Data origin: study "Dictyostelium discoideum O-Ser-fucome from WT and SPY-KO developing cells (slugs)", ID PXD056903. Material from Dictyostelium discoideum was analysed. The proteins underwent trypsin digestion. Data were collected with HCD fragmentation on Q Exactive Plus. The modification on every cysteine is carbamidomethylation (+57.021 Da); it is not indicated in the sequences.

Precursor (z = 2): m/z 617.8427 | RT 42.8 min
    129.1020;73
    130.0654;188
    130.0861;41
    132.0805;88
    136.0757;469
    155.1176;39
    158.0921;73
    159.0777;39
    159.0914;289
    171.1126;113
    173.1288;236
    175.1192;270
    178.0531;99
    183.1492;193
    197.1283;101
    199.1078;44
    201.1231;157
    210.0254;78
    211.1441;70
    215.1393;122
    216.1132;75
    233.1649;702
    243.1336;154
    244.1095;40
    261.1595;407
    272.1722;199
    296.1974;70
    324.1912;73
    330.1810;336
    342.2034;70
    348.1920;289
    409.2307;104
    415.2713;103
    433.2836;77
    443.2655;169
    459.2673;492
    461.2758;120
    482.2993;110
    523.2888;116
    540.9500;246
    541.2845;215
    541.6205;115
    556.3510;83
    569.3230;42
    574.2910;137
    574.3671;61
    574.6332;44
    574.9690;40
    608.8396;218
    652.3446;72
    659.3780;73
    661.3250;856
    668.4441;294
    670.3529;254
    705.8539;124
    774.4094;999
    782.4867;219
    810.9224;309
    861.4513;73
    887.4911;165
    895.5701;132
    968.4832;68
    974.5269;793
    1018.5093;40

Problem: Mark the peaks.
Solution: 175.1192 = y_1+ +R, 459.2673 = y_4+ +GNL, 574.2910 = y_5+ +D, 661.3250 = y_6+ +S, 774.4094 = y_7+ +L, 887.4911 = y_8+ +I, 974.5269 = y_9+ +S, 261.1595 = b_2+ +LF, 348.1920 = b_3+ +S, 461.2758 = b_4+ +I, 158.0921 = y_1-NH3+, 330.1810 = b_3-H2O+, 443.2655 = b_4-H2O+, 556.3510 = b_5-H2O+, 233.1649 = a_2+, 433.2836 = a_4+, 608.8396 = precursor-H2O++, 173.1288 = internal SI-CO, 201.1231 = internal SI

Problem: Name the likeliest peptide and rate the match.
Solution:
1. LFSILSDGNLR: high
Looks chimeric with: TPPAGVFYQGWSATPIANGSLGHDIHHPR (5+, m/z 617.51): 199.1078 = b_2+, 272.1722 = y_2+, 409.2307 = y_3+, 523.2888 = b_6+, 659.3780 = y_5+, 670.3529 = b_7+, 968.4832 = y_8+